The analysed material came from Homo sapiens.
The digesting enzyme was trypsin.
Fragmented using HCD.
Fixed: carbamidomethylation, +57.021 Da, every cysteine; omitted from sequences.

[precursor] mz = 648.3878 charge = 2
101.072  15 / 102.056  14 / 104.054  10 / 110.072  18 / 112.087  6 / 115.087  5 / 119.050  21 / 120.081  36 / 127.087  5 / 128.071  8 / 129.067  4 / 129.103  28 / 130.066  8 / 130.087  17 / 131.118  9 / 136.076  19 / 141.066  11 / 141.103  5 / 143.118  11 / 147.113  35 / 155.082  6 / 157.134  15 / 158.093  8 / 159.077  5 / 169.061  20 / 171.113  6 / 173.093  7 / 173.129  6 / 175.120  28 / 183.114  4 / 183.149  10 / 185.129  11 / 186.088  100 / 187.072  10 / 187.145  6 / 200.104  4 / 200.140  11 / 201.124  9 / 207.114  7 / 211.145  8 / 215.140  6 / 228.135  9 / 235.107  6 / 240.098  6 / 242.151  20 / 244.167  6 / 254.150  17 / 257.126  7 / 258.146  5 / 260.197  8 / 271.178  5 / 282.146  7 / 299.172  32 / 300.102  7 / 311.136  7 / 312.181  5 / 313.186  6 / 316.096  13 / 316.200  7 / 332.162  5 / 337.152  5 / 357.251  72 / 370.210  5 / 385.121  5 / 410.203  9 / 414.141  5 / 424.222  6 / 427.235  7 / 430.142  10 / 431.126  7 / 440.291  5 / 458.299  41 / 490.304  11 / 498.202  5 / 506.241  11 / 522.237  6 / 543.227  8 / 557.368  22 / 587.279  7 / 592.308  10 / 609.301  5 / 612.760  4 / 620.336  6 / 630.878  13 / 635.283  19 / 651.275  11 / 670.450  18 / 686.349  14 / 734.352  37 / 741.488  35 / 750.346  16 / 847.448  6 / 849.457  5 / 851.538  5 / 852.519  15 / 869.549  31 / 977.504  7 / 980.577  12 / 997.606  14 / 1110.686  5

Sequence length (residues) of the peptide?
A total of 12 residues.

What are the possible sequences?
1. ANLQQAIVTPLK - 0.99

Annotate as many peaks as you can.
147.113 y1, 260.197 y2, 357.251 y3, 458.299 y4, 557.368 y5, 670.450 y6, 741.488 y7, 869.549 y8, 997.606 y9, 1110.686 y10, 186.088 b2, 299.172 b3, 427.235 b4, 129.103 y1-18, 130.087 y1-17, 440.291 y4-18, 851.538 y8-18, 852.519 y8-17, 980.577 y9-17, 490.304 y9-18^2, 169.061 b2-17, 282.146 b3-17, 410.203 b4-17, 609.301 b6-17, 158.093 a2, 271.178 a3, 157.134 int(AI-28), 173.129 int(VT-28), 183.114 int(VT-18), 183.149 int(PL-28), 185.129 int(AI), 200.104 int(QA), 200.140 int(NL-28), 201.124 int(VT), 211.145 int(PL), 228.135 int(NL), 242.151 int(LQ), 257.126 int(QQ), 313.186 int(QAI), 370.210 int(LQQ), 101.072 immonium Q

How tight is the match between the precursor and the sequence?
Theoretical m/z 648.3877; mass error +0.1 ppm.

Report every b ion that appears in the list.
b2, b3 and b4.